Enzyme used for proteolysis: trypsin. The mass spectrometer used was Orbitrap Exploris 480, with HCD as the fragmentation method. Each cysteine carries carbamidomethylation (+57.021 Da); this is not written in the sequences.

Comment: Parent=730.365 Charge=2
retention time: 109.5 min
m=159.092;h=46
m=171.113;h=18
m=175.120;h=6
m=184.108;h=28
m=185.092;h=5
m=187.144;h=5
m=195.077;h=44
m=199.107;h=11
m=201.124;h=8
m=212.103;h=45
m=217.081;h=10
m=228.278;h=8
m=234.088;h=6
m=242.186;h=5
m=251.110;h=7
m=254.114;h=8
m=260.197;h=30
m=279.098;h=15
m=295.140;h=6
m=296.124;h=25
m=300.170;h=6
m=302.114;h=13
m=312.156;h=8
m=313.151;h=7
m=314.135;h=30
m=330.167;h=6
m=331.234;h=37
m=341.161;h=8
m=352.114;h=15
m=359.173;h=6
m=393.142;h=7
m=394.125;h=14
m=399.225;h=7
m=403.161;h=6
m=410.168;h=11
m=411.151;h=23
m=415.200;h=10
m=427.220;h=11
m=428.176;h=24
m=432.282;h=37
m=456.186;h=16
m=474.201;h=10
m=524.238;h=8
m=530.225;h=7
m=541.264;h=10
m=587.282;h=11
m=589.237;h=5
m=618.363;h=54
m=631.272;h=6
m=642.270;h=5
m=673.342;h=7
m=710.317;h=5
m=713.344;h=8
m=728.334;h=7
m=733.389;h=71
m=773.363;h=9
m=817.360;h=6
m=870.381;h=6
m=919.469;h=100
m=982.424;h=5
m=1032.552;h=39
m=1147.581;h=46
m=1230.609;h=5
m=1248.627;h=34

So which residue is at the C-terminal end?
Lysine [K].

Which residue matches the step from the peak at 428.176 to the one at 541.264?
The gap is 113.088, which matches leucine or isoleucine (L/I), residue mass 113.084.

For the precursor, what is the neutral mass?
Using (m/z − 1.00728) × 2, the mass is 1458.715 Da.

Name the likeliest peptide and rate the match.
{"NPTDLWDWTALK": "99%"}

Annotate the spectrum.
159.09  Imm-W
171.11  int(PT-CO)
184.11  a2
195.08  b2-NH3
199.11  int(PT)
212.10  b2
217.08  int(TD)
242.19  y2-H2O
260.20  y2
295.14  b3-H2O
296.12  b3-NH3
300.17  int(LW)
302.11  int(WD)
312.16  int(TDL-H2O)
313.15  b3
314.14  int(PTD)
330.17  int(TDL)
331.23  y3
341.16  int(WTA-H2O)
359.17  int(WTA)
403.16  int(DWT)
410.17  b4-H2O
411.15  b4-NH3
415.20  int(DLW)
427.22  int(PTDL)
428.18  b4
432.28  y4
474.20  int(DWTA)
524.24  b5-NH3
530.23  int(DLWD)
541.26  b5
589.24  int(WDWT)
618.36  y5
673.34  y11^2
710.32  b6-NH3
733.39  y6
919.47  y7
1032.55  y8
1147.58  y9
1230.61  y10-H2O
1248.63  y10